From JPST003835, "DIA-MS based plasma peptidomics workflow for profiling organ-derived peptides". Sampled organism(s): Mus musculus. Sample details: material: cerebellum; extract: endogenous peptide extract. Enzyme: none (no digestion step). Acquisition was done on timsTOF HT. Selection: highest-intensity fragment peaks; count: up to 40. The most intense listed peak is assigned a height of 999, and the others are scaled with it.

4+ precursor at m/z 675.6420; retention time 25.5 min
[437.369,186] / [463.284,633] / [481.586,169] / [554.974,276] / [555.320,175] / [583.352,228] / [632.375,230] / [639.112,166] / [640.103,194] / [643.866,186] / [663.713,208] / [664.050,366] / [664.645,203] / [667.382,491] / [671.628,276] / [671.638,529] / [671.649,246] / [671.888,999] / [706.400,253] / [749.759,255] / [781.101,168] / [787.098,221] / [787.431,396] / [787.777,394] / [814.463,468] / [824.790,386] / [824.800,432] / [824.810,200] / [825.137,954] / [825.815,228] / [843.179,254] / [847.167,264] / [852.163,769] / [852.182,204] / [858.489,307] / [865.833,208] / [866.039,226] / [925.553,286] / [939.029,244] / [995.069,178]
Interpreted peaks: y17 2+ (995.069), y17 3+ (663.713), y18 3+ +Q (706.400), y20 3+ +NQ (787.098), y21 3+ +L (824.800), b5 (583.352), b8 +QLT (925.553), b8 2+ (463.284), y17 3+ iso1 (664.050), y20 3+ iso1 (787.431), y21 3+ iso1 (825.137)
Possible sequences:
- KVLNQQLTNHIRDTLPGLRNKLQ: low